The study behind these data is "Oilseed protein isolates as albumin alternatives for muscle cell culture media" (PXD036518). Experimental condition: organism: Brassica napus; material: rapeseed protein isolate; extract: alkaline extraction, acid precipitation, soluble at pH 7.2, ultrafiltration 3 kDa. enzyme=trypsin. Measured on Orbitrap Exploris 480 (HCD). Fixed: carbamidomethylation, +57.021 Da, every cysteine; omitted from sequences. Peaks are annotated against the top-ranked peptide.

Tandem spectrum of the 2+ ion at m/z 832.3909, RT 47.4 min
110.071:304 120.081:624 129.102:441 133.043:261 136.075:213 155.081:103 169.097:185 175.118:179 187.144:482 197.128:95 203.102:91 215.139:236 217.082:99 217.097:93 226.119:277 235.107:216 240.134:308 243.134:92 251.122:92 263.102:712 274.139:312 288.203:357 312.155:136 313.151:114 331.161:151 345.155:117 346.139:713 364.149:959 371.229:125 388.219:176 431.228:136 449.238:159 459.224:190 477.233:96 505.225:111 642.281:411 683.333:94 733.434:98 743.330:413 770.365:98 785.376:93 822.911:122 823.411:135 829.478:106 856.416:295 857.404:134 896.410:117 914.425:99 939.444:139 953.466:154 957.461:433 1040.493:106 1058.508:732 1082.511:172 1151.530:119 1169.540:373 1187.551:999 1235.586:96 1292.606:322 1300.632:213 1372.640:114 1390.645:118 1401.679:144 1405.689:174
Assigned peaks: immonium F (120.081); y1+ (175.118); y2+ (288.203); y11+ (1235.586); y12+ (1292.606); y13+ (1405.689)
Peptide: EEIGGEDDVFIGDIR [90%]
PTMs: none
Chemical formula: C71H110N18O28
Monoisotopic mass: 1662.7737 Da
Bond coverage: 5 of 14
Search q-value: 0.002
Taxon: Brassica napus
Measured neutral mass: 1662.767 Da
Order taken from the database: G5-D13